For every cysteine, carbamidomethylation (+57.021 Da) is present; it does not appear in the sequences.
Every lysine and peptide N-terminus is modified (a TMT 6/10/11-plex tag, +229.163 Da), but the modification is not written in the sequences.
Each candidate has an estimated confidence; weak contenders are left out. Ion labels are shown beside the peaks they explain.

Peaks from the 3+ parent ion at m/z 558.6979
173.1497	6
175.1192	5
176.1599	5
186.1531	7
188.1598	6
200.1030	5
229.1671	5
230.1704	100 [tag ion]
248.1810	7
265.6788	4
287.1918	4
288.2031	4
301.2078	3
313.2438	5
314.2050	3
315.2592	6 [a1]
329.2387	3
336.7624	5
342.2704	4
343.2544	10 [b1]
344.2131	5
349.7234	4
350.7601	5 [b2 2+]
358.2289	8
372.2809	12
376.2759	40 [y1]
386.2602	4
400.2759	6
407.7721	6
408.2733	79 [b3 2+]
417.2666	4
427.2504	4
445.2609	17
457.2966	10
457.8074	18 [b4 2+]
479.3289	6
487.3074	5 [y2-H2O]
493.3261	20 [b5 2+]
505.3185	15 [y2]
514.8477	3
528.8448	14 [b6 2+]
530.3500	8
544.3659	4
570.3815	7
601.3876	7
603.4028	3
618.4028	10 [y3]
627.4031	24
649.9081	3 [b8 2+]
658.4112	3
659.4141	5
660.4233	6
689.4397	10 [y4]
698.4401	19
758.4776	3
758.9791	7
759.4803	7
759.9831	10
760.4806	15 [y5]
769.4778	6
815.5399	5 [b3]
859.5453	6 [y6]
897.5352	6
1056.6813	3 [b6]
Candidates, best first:
1. LKDVAALEK (99%)
Modifications: only the fixed ones | Explained intensity: 55% | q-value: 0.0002 | Stretches of unproven order: none

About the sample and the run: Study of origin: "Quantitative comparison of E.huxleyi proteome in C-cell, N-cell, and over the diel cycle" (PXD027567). The biological material was derived from Emiliania huxleyi. Cleaved with trypsin. Spectra were acquired by HCD fragmentation; the instrument was Q Exactive HF.